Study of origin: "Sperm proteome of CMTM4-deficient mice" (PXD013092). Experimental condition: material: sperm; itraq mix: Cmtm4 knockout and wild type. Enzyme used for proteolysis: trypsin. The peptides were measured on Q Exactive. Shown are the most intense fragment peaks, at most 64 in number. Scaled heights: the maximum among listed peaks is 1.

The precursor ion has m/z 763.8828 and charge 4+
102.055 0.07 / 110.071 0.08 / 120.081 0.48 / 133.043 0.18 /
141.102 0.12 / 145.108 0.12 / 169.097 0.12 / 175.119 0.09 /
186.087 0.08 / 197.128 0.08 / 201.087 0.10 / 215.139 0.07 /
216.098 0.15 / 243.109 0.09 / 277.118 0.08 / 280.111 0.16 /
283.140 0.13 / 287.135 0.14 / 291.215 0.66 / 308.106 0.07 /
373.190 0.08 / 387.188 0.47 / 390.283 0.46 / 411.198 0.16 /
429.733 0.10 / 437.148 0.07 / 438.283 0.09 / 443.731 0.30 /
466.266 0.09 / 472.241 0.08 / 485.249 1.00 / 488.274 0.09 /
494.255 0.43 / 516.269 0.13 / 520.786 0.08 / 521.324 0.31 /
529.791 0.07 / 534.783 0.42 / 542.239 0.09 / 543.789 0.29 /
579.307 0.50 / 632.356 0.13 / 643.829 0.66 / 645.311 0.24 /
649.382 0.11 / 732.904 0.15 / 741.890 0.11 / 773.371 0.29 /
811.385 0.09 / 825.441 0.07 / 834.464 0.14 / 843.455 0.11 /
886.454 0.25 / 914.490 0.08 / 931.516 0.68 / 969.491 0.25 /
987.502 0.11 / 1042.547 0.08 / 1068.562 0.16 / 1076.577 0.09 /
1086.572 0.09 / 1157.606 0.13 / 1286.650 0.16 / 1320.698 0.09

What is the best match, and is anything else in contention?
(itraq4)-AYHEQLTVAEITNAC(cam)FEPANQMVK(itraq4)
Confidence: 99%

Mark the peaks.
485.249 (b7-H2O^2+); 931.516 (y7); 643.829 (b10^2+); 291.215 (y1); 579.307 (b9^2+); 120.081 (immonium F); 387.188 (b5^2+); 390.283 (y2); 494.255 (b7^2+); 534.783 (b8-H2O^2+); 521.324 (y3); 443.731 (b6^2+); 543.789 (b8^2+); 773.371 (b5); 886.454 (b6); 969.491 (b7-H2O); 645.311 (b4); 133.043 (immonium C(cam)); 411.198 (internal-PANQ); 280.111 (internal-C(cam)F-CO); 1286.650 (b10); 1068.562 (b8-H2O); 216.098 (internal-TN); 287.135 (internal-TNA); 834.464 (y6); 283.140 (internal-PAN); 516.269 (b3); 632.356 (y4-NH3); 1157.606 (b9); 145.108 (tag ion); 141.102 (internal-PA-CO); 169.097 (internal-PA); 741.890 (b12-H2O^2+); 649.382 (y4); 987.502 (b7); 201.087 (internal-AE); 488.274 (a3); 466.266 (y7^2+); 1086.572 (b8); 243.109 (internal-NQ); 542.239 (internal-PANQM); 186.087 (internal-NA); 914.490 (y7-NH3); 110.071 (immonium H); 1042.547 (y8-H2O); 197.128 (internal-LT-H2O); 277.118 (internal-FE); 472.241 (internal-EQLT); 437.148 (internal-C(cam)FE); 308.106 (internal-C(cam)F); 102.055 (immonium E); 215.139 (internal-LT)

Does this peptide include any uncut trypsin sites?
None present.

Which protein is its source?
Tubulin alpha-1C chain (Tuba1c, P68373), residues 281 to 304.

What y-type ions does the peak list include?
y1, y2, y3, y4, y6 and y7.

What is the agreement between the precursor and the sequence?
m/z calculated: 763.8832. Resulting error: -0.5 ppm.